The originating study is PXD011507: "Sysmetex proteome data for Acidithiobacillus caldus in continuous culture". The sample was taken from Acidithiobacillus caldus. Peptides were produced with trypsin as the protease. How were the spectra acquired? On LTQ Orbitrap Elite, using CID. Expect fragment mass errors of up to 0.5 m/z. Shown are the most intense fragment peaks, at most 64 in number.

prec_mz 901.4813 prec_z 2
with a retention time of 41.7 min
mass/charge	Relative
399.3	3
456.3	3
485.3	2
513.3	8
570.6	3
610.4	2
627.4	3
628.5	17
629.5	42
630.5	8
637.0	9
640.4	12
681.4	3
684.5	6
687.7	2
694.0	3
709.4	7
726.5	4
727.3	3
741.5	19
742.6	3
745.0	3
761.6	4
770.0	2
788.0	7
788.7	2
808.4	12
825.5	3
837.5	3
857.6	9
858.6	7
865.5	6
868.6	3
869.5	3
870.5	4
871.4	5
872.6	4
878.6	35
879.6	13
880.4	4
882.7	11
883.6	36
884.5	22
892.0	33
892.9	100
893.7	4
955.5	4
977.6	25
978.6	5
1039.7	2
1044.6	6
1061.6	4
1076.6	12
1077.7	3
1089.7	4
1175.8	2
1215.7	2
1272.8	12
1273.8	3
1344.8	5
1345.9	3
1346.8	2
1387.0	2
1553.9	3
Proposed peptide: QVGMNPVVVHGGGPQIGR
Confidence: 99%
Other candidates: none
Molecular formula: C77H128N26O22S; Error: +3.5 ppm; Cleavages seen: 8 of 17; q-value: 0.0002; Protein: Acetylglutamate kinase (argB, A0A1E7YID4); Taxon: Acidithiobacillus caldus; Measured neutral mass: 1800.948 Da; Residues the ladder does not order: Q1-V2, G3-M4, P6-V7, G12-R18
Assigned peaks:
m/z 399.3: b4-NH3
m/z 456.3: y4-NH3
m/z 513.3: b5-NH3
m/z 610.4: b6-NH3
m/z 637.0: y13 2+
m/z 684.5: y7
m/z 694.0: y14 2+
m/z 709.4: b7-NH3
m/z 726.5: b7
m/z 741.5: y8
m/z 742.6: y8 M+1
m/z 788.0: y16 2+
m/z 808.4: b8-NH3
m/z 825.5: b8
m/z 878.6: y9
m/z 879.6: y9 M+1
m/z 892.9: precursor-H2O 2+
m/z 977.6: y10
m/z 978.6: y10 M+1
m/z 1044.6: b10-NH3
m/z 1061.6: b10
m/z 1076.6: y11
m/z 1077.7: y11 M+1
m/z 1215.7: b13-NH3
m/z 1272.8: y13
m/z 1273.8: y13 M+1
m/z 1387.0: y14
m/z 1553.9: b16-NH3